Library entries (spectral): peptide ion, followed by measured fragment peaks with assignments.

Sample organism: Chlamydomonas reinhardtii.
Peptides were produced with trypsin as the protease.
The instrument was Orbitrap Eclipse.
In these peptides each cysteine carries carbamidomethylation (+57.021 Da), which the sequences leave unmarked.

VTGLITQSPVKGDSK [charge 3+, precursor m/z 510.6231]
173.128 / 3054 [a2], 181.512 / 978
201.123 / 3225 [b2], 230.113 / 323 [int TQ]
234.145 / 2551 [y2], 240.134 / 1418 [b3-H2O]
258.145 / 673 [b3], 272.160 / 915 [int TGL]
284.197 / 344 [int GLI], 343.234 / 1022 [a4]
371.229 / 812 [b4], 385.244 / 503 [int TGLI]
450.204 / 360, 463.227 / 616
473.884 / 998, 503.895 / 382
504.619 / 1114 [p-H2O+++], 523.777 / 3462 [y10++]
534.288 / 451 [y5], 557.750 / 586
580.319 / 4484 [y11++], 584.304 / 328 [int PVKGDS]
588.789 / 323, 604.776 / 367
636.861 / 701 [y12++], 648.861 / 363 [b13++]
655.297 / 350, 665.372 / 9999 [y13++]
673.362 / 381, 683.810 / 464
706.890 / 400 [y14-H2O++], 715.895 / 5082 [y14++]
730.408 / 1300 [y7], 813.409 / 391
817.440 / 1503 [y8], 926.492 / 547
928.474 / 354 [y9-NH3], 945.497 / 551 [y9]
1046.546 / 1340 [y10], 1096.597 / 727
Assignment confidence: confident

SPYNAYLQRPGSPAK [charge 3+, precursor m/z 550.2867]
157.097 / 4567 [a2], 181.512 / 1483
185.092 / 2767 [b2], 233.129 / 1622 [int PY-CO]
261.123 / 764 [int PY], 278.114 / 1548 [int YN]
315.203 / 949 [y3], 330.145 / 870 [b3-H2O]
348.155 / 1118 [b3], 349.151 / 1305 [int YNA]
375.167 / 559 [int PYN], 420.738 / 751 [y8++]
445.171 / 442 [b4-NH3], 462.198 / 911 [b4]
477.280 / 2099 [y9++], 488.925 / 883 [y13+++]
489.258 / 1062 [y13+++ iso1], 521.276 / 9504 [y14+++]
533.235 / 677 [b5], 538.941 / 539
544.282 / 1054 [p-H2O+++], 544.614 / 2584 [p-NH3+++]
556.309 / 1486 [y6], 558.812 / 3471 [y10++]
575.304 / 505, 594.330 / 5538 [y11++]
642.839 / 477 [y12-NH3++], 651.351 / 9160 [y12++]
667.828 / 469 [b12++], 712.410 / 850 [y7]
724.372 / 548 [y13-NH3++], 724.872 / 715 [y13-NH3++ iso1]
732.883 / 9999 [y13++], 738.368 / 474
752.374 / 840, 781.910 / 932
840.468 / 1075 [y8], 953.552 / 1275 [y9]
1116.616 / 1035 [y10], 1187.652 / 558 [y11]
Assignment confidence: confident